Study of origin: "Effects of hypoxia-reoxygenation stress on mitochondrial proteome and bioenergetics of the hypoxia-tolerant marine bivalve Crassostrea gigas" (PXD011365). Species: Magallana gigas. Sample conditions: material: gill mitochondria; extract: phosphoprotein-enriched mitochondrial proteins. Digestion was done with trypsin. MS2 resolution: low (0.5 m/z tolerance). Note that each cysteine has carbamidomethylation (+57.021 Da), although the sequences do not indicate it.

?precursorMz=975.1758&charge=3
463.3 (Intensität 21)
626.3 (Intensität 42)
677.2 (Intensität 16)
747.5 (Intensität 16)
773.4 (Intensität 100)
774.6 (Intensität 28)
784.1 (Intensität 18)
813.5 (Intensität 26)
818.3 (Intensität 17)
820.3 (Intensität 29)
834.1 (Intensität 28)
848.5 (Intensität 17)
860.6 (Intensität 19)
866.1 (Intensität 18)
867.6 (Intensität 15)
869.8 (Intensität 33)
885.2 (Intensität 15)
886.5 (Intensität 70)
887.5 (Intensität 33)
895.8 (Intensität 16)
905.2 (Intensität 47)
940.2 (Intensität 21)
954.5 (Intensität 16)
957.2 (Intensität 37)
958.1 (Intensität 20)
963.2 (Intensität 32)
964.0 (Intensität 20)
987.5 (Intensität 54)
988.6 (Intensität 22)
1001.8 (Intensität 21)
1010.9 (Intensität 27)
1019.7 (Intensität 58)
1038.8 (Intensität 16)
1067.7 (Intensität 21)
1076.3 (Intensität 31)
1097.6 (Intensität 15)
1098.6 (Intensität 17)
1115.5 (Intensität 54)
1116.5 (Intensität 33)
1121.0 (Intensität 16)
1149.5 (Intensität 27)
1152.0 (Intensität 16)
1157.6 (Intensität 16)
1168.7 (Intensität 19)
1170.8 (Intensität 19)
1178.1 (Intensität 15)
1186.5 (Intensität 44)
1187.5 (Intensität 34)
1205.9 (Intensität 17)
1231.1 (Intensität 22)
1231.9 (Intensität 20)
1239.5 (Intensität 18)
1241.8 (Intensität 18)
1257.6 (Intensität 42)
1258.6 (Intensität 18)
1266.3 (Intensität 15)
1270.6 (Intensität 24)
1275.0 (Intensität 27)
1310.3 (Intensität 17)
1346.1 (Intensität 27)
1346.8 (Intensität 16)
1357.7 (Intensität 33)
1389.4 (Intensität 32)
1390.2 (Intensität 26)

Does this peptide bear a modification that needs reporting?
Negative.

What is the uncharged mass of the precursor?
Neutral mass = 3 × (m/z − 1.00728) = 2922.506 Da.

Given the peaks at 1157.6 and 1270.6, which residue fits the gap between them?
Observed 113.0, residue mass 113.1, matched to leucine or isoleucine (L/I).

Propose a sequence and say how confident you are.
IKYDVFEDFLSPVIAAQTLFYSAASK
Probability: 99%

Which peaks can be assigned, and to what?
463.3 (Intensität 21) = y(5)+
626.3 (Intensität 42) = y(6)+
677.2 (Intensität 16) = none
747.5 (Intensität 16) = none
773.4 (Intensität 100) = y(7)+
774.6 (Intensität 28) = none
784.1 (Intensität 18) = y(15)++
813.5 (Intensität 26) = none
818.3 (Intensität 17) = none
820.3 (Intensität 29) = none
834.1 (Intensität 28) = b(14)++
848.5 (Intensität 17) = none
860.6 (Intensität 19) = b(15)-H2O++
866.1 (Intensität 18) = none
867.6 (Intensität 15) = none
869.8 (Intensität 33) = b(15)++
885.2 (Intensität 15) = none
886.5 (Intensität 70) = y(8)+
887.5 (Intensität 33) = y(8)+ 13C
895.8 (Intensität 16) = none
905.2 (Intensität 47) = b(16)++
940.2 (Intensität 21) = none
954.5 (Intensität 16) = none
957.2 (Intensität 37) = none
958.1 (Intensität 20) = none
963.2 (Intensität 32) = none
964.0 (Intensität 20) = none
987.5 (Intensität 54) = y(9)+
988.6 (Intensität 22) = y(9)+ 13C
1001.8 (Intensität 21) = none
1010.9 (Intensität 27) = none
1019.7 (Intensität 58) = b(18)++
1038.8 (Intensität 16) = none
1067.7 (Intensität 21) = none
1076.3 (Intensität 31) = b(19)++
1097.6 (Intensität 15) = y(10)-H2O+
1098.6 (Intensität 17) = y(10)-NH3+
1115.5 (Intensität 54) = y(10)+
1116.5 (Intensität 33) = y(10)+ 13C
1121.0 (Intensität 16) = none
1149.5 (Intensität 27) = b(20)++
1152.0 (Intensität 16) = none
1157.6 (Intensität 16) = b(9)+
1168.7 (Intensität 19) = none
1170.8 (Intensität 19) = none
1178.1 (Intensität 15) = none
1186.5 (Intensität 44) = y(11)+
1187.5 (Intensität 34) = y(11)+ 13C
1205.9 (Intensität 17) = none
1231.1 (Intensität 22) = b(21)++
1231.9 (Intensität 20) = none
1239.5 (Intensität 18) = none
1241.8 (Intensität 18) = none
1257.6 (Intensität 42) = y(12)+
1258.6 (Intensität 18) = y(12)+ 13C
1266.3 (Intensität 15) = none
1270.6 (Intensität 24) = b(10)+
1275.0 (Intensität 27) = b(22)++
1310.3 (Intensität 17) = b(23)++
1346.1 (Intensität 27) = none
1346.8 (Intensität 16) = none
1357.7 (Intensität 33) = b(11)+
1389.4 (Intensität 32) = b(25)++
1390.2 (Intensität 26) = none

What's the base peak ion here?
The peak at m/z 773.4 is the ion y(7)+, which here means the last 7 residues (FYSAASK), charge 1+.